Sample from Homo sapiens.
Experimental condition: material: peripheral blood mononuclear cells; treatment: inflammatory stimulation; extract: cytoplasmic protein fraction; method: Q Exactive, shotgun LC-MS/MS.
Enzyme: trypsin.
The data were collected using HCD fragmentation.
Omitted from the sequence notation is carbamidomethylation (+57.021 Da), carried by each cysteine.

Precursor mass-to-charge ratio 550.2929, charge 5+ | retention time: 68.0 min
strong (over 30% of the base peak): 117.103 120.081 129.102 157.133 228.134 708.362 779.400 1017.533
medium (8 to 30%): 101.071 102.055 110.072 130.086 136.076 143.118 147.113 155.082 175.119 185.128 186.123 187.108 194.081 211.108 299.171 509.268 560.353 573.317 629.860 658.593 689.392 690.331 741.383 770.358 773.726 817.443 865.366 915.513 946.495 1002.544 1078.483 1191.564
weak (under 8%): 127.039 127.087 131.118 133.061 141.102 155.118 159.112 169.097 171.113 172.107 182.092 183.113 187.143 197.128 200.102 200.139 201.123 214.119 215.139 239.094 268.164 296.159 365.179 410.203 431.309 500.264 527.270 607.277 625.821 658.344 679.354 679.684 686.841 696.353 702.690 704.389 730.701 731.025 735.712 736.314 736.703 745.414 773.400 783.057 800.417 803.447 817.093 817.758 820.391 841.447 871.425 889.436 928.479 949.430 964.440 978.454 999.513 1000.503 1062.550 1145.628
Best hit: VQAINVSSRFEEEIKAEQEERKK - very strong
Theoretical neutral mass: 2746.4250 Da
Explained intensity: 46%
Bonds covered: 14 of 22
From protein: EF-hand domain-containing protein D2 (EFHD2, Q96C19)
Measured neutral mass: 2746.428 Da
Order not fixed by the main ion series: V1-Q2, S8-E13, E17-Q18, R21-K22
Explained peaks:
101.071	immonium Q
102.055	immonium E
120.081	immonium F
129.102	y1-H2O
130.086	y1-NH3
147.113	y1
200.139	a2
211.108	b2-NH3
228.134	b2
299.171	b3
431.309	y3
500.264	y8-H2O²⁺
509.268	y8²⁺
560.353	y4
573.317	y9²⁺
629.860	y10²⁺
679.354	y16³⁺
679.684	y16³⁺ M+1
689.392	y5
708.362	y17³⁺
741.383	y18³⁺
779.400	y19³⁺
817.093	y20³⁺
928.479	y7-H2O
946.495	y7
999.513	y8-H2O
1000.503	y8-NH3
1017.533	y8
1145.628	y9